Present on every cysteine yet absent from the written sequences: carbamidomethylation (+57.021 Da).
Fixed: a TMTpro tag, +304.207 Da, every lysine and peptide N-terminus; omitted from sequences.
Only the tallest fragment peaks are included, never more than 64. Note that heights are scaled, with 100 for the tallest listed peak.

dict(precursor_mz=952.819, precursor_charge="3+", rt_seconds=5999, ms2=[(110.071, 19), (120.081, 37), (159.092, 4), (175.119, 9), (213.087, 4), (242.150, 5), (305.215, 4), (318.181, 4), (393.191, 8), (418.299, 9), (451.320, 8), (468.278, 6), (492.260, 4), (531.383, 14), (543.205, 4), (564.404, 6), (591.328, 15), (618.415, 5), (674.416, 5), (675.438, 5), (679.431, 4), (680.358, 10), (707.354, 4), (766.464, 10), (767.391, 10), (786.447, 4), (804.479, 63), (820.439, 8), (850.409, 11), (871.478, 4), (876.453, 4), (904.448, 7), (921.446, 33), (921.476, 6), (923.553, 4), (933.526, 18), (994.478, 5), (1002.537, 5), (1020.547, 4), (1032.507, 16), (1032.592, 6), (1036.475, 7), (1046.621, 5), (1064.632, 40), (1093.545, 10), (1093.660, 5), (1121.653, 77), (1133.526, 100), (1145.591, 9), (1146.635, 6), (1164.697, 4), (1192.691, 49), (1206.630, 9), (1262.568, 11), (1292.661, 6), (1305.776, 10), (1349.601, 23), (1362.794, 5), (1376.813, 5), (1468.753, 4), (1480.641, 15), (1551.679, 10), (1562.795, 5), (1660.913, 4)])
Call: LISGEFIGALAMSEPN[+0.9840]AGSDVVSMR, probability 0.99
Theoretical neutral mass: 2855.4370 Da
Matched intensity: 72%
Bond coverage: 20 of 24
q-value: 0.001
From protein: Isovaleryl-CoA dehydrogenase, mitochondrial (Ivd, P12007)
Measured neutral mass: 2855.435 Da
Fragment annotation: y1 (175.119); y3 (393.191); y4 (492.260); y5 (591.328); y8 (850.409); y9 (921.446); y10 (1036.475); y11 (1133.526); y12 (1262.568); y13 (1349.601); y14 (1480.641); y15 (1551.679); b1 (418.299); b2 (531.383); b3 (618.415); b4 (675.438); b5 (804.479); b7 (1064.632); b8 (1121.653); b9 (1192.691); b10 (1305.776); b11 (1376.813); b7-H2O (1046.621); a8 (1093.660); a9 (1164.697); int PN[+0.9840] (213.087); int IGA (242.150); int FIG (318.181); int PN[+0.9840]AGSD (543.205); Imm-F (120.081); intact tag (305.215)

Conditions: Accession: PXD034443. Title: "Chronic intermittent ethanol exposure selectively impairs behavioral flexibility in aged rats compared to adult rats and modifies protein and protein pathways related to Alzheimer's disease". The sample was sourced from Rattus norvegicus. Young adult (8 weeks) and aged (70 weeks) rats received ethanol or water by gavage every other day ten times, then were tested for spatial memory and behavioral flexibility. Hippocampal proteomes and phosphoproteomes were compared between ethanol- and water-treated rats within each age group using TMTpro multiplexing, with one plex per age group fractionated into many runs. Conditions of this sample: material: hippocampus; time: aged (70 weeks old at start); tmt mix: ethanol gavage and water gavage rats; fraction: 6. Digest: trypsin. Instrument used: Q Exactive HF.